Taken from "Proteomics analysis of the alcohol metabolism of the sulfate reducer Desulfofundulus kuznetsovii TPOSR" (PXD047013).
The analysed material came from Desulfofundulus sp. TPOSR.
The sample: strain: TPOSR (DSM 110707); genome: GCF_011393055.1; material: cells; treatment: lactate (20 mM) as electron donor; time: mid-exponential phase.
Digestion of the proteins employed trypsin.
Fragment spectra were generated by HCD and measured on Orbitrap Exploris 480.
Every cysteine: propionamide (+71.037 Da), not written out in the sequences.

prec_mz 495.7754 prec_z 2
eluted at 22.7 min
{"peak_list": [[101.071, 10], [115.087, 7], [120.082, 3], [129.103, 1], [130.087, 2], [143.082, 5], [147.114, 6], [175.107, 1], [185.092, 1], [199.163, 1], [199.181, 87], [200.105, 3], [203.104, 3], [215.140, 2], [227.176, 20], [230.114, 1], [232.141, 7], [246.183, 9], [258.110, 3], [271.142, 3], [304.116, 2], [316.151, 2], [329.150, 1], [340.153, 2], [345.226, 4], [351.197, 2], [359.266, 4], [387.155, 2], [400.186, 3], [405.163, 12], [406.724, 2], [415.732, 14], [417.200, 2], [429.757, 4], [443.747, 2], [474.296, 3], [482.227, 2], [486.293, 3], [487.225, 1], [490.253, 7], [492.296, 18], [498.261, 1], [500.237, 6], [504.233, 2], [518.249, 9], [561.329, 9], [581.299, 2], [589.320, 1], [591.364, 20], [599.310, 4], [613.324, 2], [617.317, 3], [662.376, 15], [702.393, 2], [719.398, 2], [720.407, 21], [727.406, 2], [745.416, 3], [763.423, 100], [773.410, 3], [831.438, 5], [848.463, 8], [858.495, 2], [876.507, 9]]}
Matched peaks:
232.141 → y2
345.226 → y3
492.296 → y4
591.364 → y5
720.407 → y6
848.463 → y7
143.082 → b2
271.142 → b3
400.186 → b4
702.393 → y6-H2O
831.438 → y7-NH3
415.732 → y7-H2O^2
482.227 → b5-NH3
115.087 → a2
329.150 → int. AQE
101.071 → imm. Q
120.082 → imm. F
Match: AAQEVFLGR (0.99)
Mods: none
Chemical formula: C44H71N13O13
Cleavages seen: 6 of 8
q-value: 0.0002
Measured neutral mass: 989.536 Da
Order not shown by the fragments: G8-R9
Apparently also in the isolation window: LITTSDIVK (2+, m/z 495.30): y1 147.114, b2 227.176, y2 246.183, y3 359.266, y4 474.296, y5 561.329, y6 662.376, y7 763.423, y8 876.507